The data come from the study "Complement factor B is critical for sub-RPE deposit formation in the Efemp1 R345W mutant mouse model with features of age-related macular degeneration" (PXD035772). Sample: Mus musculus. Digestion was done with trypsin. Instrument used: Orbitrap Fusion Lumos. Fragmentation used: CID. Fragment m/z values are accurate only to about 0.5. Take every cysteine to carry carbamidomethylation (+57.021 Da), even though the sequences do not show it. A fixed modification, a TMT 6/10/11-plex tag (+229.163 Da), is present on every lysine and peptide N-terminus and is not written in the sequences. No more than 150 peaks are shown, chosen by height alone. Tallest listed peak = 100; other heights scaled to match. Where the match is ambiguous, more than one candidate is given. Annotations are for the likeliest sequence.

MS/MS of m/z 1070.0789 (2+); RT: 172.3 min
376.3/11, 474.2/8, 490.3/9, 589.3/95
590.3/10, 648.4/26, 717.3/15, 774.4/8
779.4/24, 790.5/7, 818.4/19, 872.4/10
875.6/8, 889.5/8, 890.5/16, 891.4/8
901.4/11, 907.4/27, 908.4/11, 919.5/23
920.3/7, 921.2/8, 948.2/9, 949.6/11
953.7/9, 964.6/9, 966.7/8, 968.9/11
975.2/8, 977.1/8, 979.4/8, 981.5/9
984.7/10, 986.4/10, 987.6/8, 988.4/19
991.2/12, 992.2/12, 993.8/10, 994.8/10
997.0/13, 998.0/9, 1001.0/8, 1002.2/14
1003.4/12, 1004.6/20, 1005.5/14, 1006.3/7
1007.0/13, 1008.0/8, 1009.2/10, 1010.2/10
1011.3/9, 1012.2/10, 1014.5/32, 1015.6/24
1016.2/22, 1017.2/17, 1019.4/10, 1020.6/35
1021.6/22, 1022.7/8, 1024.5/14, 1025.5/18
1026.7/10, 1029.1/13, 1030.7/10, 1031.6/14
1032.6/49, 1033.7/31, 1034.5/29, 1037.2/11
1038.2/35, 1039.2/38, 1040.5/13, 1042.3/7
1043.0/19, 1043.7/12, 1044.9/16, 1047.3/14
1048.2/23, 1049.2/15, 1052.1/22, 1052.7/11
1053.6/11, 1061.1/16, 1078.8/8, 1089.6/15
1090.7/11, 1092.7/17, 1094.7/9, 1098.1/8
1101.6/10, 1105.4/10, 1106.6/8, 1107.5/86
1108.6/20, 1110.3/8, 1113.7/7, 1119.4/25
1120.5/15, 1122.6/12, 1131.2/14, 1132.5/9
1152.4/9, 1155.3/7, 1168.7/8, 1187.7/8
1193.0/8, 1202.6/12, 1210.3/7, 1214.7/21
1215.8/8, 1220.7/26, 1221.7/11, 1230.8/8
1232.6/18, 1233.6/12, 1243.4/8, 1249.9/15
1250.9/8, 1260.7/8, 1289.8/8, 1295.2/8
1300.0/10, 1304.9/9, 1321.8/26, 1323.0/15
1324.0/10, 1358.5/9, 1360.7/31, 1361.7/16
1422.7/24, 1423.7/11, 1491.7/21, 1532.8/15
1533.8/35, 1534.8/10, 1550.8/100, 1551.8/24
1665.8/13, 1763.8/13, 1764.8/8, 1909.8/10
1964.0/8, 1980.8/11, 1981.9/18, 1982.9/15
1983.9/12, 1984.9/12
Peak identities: 376.3 y1 +K, 490.3 y2 +N, 648.4 y4 +GT, 779.4 y5 +M, 907.4 y6 +Q, 1020.6 y7 +L, 1107.5 y8 +S, 1220.7 y9 +I, 1321.8 y10 +T, 1422.7 y11 +T, 1550.8 y12 +Q, 1665.8 y13 +D, 474.2 b2 +PF, 589.3 b3 +D, 717.3 b4 +Q, 818.4 b5 +T, 919.5 b6 +T, 1032.6 b7 +I, 1232.6 b9 +SL, 1360.7 b10 +Q, 1491.7 b11 +M, 1763.8 b14 +GTN, 889.5 y6-H2O, 1089.6 y8-H2O, 1202.6 y9-H2O, 1532.8 y12-H2O, 1533.8 y12-NH3, 901.4 b6-H2O, 1014.5 b7-H2O, 1101.6 b8-H2O, 1214.7 b9-H2O, 790.5 a5, 1061.1 p-H2O^2, 590.3 b3+i, 908.4 y6+i, 920.3 b6+i, 1021.6 y7+i, 1033.7 b7+i, 1090.7 y8-H2O+i, 1108.6 y8+i, 1215.8 b9-H2O+i, 1221.7 y9+i, 1233.6 b9+i, 1323.0 y10+i, 1361.7 b10+i, 1423.7 y11+i, 1534.8 y12-NH3+i, 1551.8 y12+i, 1764.8 b14+i
Assignment: PFDQTTISLQMGTNK
Confidence in the match: firm
PTMs: only the fixed ones; Calculated mass: 2138.1447 Da; Cleavages seen: 12 of 14; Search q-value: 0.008; Protein match: Calponin-3 (Cnn3, Q9DAW9); Residues: 198-212; Taxon: Mus musculus; Measured neutral mass: 2138.143 Da